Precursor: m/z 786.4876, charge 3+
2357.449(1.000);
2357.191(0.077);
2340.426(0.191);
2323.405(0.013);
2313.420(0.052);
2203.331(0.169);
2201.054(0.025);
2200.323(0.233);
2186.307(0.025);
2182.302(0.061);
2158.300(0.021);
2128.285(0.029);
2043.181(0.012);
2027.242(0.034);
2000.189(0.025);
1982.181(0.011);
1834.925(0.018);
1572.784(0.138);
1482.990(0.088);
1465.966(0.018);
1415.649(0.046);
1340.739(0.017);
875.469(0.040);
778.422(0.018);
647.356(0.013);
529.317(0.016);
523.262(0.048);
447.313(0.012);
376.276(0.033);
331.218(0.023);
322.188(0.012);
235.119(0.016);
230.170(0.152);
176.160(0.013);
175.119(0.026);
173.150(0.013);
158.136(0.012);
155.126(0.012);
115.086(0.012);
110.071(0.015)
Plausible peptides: {"[TMT6plex]-TTNTVEPLRGNLVK[TMT6plex]K[TMT6plex]": "90%"}
Chemical formula: C96[13C]12H188N25[15N]3O29 | Calculated monoisotopic mass: 2356.4411 Da | Intensity explained: 51% | Bond coverage: 4 of 14 | Protein: Lymphocyte antigen 6D (LY6D, Q14210) | Position in protein: 47-61 | Organism: Homo sapiens | Observed mass: 2356.441 Da | Residues the ladder does not order: T2-T4, V5-E6, P7-K14
Peaks accounted for:
| m/z | ion |
|---|---|
| 230.17 | cleaved tag |
| 331.22 | b1 |
| 376.28 | y1 |
| 647.36 | b4 |
| 875.47 | b6 |
| 1465.97 | y9-NH3 |
| 1482.99 | y9 |
| 1982.18 | b14 |
| 2027.24 | y14 |
| 2357.45 | parent |

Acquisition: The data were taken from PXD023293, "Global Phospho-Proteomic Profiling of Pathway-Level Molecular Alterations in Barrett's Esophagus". Species: Homo sapiens. Conditions of this sample: material: esophageal biopsy; multiplexed: Barrett's esophagus, paired adjacent normal and non-Barrett's control biopsies. The enzyme used for digestion was trypsin. Measured on Q Exactive HF-X. Note that fragments of known charge are reported as if singly charged.